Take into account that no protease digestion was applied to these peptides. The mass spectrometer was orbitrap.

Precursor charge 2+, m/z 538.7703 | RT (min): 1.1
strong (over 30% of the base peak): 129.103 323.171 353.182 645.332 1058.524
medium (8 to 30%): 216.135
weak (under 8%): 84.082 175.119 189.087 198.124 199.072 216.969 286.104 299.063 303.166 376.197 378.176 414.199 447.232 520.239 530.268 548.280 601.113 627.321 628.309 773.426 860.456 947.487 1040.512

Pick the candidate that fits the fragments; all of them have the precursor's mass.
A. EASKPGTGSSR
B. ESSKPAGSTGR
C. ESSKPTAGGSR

C
Ion types: b and y; matched: 2 for A, 7 for B and 9 for C.

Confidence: 99%
Fragment matches: 84.082 -> Imm-K-NH3, 175.119 -> y1, 189.087 -> a2, 198.124 -> SK-H2O internal, 199.072 -> b2-H2O, 216.135 -> SK internal, 286.104 -> b3-H2O, 303.166 -> SSK internal, 323.171 -> y7++, 376.197 -> y4, 414.199 -> b4-H2O, 447.232 -> y5, 530.268 -> y6-H2O, 548.280 -> y6, 627.321 -> y7-H2O, 628.309 -> y7-NH3, 645.332 -> y7, 773.426 -> y8, 860.456 -> y9, 947.487 -> y10